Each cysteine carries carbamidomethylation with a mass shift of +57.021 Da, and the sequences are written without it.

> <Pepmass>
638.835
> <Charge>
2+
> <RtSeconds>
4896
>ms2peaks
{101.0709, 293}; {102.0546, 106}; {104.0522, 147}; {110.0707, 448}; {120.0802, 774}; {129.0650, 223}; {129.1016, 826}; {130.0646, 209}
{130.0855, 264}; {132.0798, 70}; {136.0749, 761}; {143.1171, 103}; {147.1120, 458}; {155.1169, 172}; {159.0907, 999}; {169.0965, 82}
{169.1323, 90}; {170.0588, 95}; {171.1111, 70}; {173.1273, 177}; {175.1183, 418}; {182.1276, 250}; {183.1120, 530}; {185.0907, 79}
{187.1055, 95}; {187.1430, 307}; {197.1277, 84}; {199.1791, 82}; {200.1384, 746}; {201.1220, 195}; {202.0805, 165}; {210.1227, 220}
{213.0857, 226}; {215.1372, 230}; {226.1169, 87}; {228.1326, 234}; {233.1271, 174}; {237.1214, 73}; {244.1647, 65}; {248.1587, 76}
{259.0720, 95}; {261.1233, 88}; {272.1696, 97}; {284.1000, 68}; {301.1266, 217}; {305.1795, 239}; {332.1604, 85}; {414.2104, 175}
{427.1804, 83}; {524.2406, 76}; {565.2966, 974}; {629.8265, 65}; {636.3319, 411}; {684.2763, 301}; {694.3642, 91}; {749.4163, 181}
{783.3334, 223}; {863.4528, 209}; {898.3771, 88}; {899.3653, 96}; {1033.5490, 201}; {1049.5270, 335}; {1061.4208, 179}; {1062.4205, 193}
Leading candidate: QVWNLAPYGTK (confident, 99%)
Elemental formula: C60H89N15O16
Explained intensity: 53%
Protein match: Signal transducer and activator of transcription (MEDL_1427, A0A8S3PW93)
Species: Mytilus edulis
Order taken from the database: Q1-V2, P7-Y8
Annotated peaks: 159.0907 (imm W), 565.2966 (y5+), 129.1016 (y1-H2O+), 136.0749 (imm Y), 200.1384 (a2+), 147.1120 (y1+), 636.3319 (y6+), 1049.5270 (y9+), 101.0709 (a1+), 130.0855 (y1-NH3+), 305.1795 (y3+), 228.1326 (b2+), 210.1227 (b2-H2O+), 301.1266 (internal WN), 863.4528 (y8+), 749.4163 (y7+), 414.2104 (b3+), 233.1271 (internal PY-CO), 694.3642 (b6-H2O+), 261.1233 (internal PY), 332.1604 (internal APY), 169.0965 (internal AP), 248.1587 (y2+), 629.8265 (precursor-H2O++)

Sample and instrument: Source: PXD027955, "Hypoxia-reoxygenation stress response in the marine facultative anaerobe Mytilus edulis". Organism of origin: Mytilus edulis. Experimental condition: material: digestive gland mitochondria; extract: phosphoprotein enrichment; treatment: normoxic control. The protein sample was treated with trypsin for digestion. Instrument for these spectra: Q Exactive.